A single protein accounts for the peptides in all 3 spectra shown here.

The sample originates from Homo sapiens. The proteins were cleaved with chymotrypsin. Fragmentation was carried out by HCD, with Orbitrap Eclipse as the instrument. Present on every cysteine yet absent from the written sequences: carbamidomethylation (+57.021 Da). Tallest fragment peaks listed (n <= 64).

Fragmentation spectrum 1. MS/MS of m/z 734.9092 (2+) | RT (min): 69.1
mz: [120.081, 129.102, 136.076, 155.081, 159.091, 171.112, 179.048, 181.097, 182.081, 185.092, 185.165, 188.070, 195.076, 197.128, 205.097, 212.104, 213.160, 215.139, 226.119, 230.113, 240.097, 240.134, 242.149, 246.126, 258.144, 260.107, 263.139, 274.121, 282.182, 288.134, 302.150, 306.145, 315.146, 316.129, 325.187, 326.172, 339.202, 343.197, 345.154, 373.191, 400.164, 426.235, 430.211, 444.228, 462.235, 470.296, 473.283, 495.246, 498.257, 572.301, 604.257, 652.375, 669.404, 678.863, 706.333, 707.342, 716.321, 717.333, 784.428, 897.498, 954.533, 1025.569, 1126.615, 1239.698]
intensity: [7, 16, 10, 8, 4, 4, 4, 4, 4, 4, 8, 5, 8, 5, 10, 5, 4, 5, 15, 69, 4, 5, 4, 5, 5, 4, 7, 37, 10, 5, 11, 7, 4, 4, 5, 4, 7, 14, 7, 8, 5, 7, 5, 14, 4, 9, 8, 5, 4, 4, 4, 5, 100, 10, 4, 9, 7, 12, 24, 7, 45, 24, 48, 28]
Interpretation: TQITAGLDPVGRIQ, very strong
Explained peaks: GL internal 171.112, PV internal 197.128, b2-H2O 212.104, IT internal 215.139, b2 230.113, y2-H2O 242.149, b3-H2O 325.187, b3-NH3 326.172, b3 343.197, b4-H2O 426.235, y4 473.283, b5-NH3 498.257, b6 572.301, y6-NH3 652.375, y6 669.404, y7 784.428, y9 954.533, y10 1025.569, y11 1126.615, y12 1239.698

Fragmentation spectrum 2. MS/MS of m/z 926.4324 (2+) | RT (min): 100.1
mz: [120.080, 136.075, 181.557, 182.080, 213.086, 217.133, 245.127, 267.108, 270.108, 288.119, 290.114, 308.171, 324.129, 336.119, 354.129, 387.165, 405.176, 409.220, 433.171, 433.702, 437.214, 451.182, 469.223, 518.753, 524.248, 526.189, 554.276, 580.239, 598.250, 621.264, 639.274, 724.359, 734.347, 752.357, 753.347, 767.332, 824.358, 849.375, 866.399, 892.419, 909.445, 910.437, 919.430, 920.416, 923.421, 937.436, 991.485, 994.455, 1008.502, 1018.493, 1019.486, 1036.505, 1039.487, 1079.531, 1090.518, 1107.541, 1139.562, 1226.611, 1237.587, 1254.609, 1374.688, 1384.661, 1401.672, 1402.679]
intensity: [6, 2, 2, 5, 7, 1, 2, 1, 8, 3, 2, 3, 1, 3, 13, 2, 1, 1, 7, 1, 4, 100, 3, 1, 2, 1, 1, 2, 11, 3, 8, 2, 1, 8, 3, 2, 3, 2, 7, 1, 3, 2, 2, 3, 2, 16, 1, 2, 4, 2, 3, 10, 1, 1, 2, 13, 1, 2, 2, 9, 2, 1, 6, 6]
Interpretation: IGHESDINAVAFFPN[+0.9840]GY, strong
Explained peaks: immonium F 120.080, immonium Y 136.075, y1 182.080, PN[+0.9840] internal 213.086, FP-CO internal 217.133, FP internal 245.127, HE internal 267.108, PN[+0.9840]G internal 270.108, b3 308.171, GHE internal 324.129, y3-H2O 336.119, y3 354.129, a4 409.220, y4-H2O 433.171, b8^2 433.702, b4 437.214, y4 451.182, b9^2 469.223, b10^2 518.753, b5 524.248, b11^2 554.276, y5 598.250, b6-H2O 621.264, b6 639.274, a7 724.359, b7-H2O 734.347, b7 752.357, b8-NH3 849.375, b8 866.399, a9 909.445, b9-H2O 919.430, b9-NH3 920.416, b9 937.436, b10-H2O 1018.493, b10-NH3 1019.486, b10 1036.505, b11-NH3 1090.518, b11 1107.541, a12 1226.611, b12-NH3 1237.587, b12 1254.609, b13-NH3 1384.661, b13 1401.672, b13 iso1 1402.679

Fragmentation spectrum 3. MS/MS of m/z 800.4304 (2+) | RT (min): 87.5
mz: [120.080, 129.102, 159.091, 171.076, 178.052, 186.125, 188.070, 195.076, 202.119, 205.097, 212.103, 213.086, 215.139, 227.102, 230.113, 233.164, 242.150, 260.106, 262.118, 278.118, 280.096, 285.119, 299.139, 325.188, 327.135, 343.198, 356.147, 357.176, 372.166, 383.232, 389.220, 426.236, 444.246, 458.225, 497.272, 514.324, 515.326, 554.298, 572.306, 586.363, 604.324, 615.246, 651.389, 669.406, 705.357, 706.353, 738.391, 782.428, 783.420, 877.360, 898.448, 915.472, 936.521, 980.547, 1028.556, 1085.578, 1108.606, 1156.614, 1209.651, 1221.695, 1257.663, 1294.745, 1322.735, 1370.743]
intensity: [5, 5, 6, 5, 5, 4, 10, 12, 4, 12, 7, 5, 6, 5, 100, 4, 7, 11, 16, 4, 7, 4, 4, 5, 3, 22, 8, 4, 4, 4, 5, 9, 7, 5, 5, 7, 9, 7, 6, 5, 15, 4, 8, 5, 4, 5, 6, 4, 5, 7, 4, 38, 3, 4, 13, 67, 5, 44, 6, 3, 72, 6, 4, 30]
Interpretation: TQITAGLDPVGRIQM, very strong
Explained peaks: a2 202.119, b2-H2O 212.103, b2-NH3 213.086, IT internal 215.139, b2 230.113, QI internal 242.150, y2-H2O 260.106, y2 278.118, b3-H2O 325.188, b3 343.198, AGLD internal 357.176, b4-H2O 426.236, b4 444.246, b5-H2O 497.272, b6-H2O 554.298, b6 572.306, y5 604.324, PVGRIQ internal 651.389, y7-NH3 783.420, y8-NH3 898.448, y8 915.472, y9 1028.556, y10 1085.578, y11 1156.614, b12 1209.651, y12 1257.663, a13 1294.745, b13 1322.735, y13 1370.743

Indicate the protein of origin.
Guanine nucleotide-binding protein G(I)/G(S)/G(T) subunit beta-2 (GNB2, P62879).

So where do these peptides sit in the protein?
TQITAGLDPVGRIQ (31-44), TQITAGLDPVGRIQM (31-45), IGHESDINAVAFFPNGY (223-239).

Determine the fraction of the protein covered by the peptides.
Of the 340 residues in the protein, the peptides cover 32, or 9%.